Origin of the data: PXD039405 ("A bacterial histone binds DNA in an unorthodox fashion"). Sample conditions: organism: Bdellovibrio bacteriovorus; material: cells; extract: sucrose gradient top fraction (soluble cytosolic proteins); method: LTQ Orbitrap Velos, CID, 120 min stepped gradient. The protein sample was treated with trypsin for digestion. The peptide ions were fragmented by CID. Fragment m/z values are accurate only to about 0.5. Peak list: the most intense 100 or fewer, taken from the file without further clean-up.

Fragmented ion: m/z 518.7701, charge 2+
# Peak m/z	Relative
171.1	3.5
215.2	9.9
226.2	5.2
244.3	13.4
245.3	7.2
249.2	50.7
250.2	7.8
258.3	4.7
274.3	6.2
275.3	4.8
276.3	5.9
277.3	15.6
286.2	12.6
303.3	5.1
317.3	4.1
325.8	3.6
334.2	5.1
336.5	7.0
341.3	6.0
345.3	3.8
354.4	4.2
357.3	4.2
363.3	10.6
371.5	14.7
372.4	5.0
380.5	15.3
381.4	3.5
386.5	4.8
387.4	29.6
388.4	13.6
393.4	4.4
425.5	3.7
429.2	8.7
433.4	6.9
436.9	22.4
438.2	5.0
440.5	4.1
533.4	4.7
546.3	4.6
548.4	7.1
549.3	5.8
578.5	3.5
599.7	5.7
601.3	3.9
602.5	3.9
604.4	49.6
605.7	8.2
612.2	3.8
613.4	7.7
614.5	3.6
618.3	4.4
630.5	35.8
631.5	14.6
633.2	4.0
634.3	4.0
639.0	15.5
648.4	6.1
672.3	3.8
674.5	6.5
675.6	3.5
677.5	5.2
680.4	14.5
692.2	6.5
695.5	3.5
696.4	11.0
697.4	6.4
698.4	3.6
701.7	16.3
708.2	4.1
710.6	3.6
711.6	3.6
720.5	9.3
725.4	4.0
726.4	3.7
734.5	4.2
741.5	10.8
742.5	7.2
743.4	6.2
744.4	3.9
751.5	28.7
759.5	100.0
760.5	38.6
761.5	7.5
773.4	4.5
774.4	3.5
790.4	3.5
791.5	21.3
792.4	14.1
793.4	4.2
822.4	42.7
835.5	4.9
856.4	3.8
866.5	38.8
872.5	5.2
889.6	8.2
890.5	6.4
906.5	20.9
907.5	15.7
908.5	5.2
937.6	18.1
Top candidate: VDAFIQSEK (confidence 0.99)
Modifications: none
Molecular formula: C46H73N11O16
Calculated mass: 1035.5237 Da
Precursor error: +1.9 ppm
Intensity explained: 18%
Bond coverage: 7 of 8
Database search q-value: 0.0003
Taxon: Bdellovibrio bacteriovorus
Precursor neutral mass: 1035.526 Da
Annotated peaks:
215.2 b2
276.3 y2
286.2 b3
363.3 y3
546.3 b5
604.4 y5
674.5 b6
675.6 b6 iso1
751.5 y6
822.4 y7
872.5 b8-H2O
937.6 y8